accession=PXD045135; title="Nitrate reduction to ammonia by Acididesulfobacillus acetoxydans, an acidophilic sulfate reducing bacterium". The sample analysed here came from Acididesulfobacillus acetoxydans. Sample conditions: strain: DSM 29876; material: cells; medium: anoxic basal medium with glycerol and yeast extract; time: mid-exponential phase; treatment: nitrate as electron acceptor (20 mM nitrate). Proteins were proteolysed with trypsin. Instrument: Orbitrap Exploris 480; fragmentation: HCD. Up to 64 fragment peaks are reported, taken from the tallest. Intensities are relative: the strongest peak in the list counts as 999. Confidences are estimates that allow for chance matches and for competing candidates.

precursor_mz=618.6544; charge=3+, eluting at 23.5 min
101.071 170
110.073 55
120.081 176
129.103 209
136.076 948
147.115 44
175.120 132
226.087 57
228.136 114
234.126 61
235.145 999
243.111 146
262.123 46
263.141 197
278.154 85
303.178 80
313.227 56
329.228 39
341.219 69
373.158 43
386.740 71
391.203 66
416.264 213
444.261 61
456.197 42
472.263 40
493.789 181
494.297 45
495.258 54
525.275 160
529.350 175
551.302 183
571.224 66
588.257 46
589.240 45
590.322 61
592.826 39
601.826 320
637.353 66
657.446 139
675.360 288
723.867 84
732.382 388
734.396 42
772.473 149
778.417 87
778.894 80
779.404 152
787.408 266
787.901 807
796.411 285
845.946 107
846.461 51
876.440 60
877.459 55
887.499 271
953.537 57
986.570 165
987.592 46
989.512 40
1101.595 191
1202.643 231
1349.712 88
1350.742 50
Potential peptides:
- YVQNFTDVDDKIIQR | 99%
Modifications: none | Precursor mass error: +5.1 ppm | Protein: Cysteine--tRNA ligase (cysS, A0A8S0WEF5) | Protein positions: 39-53
Fragment assignments:
175.120  y1+
303.178  y2+
416.264  y3+
529.350  y4+
657.446  y5+
329.228  y5++
772.473  y6+
386.740  y6++
887.499  y7+
986.570  y8+
493.789  y8++
1101.595  y9+
551.302  y9++
1202.643  y10+
601.826  y10++
1349.712  y11+
675.360  y11++
732.382  y12++
796.411  y13++
845.946  y14++
263.141  b2+
391.203  b3+
592.826  y10-H2O++
723.867  y12-NH3++
787.408  y13-H2O++
787.901  y13-NH3++
235.145  a2+
228.136  internal-VQ
234.126  internal-NF-CO
243.111  internal-QN
262.123  internal-NF
101.071  immonium Q
120.081  immonium F
136.076  immonium Y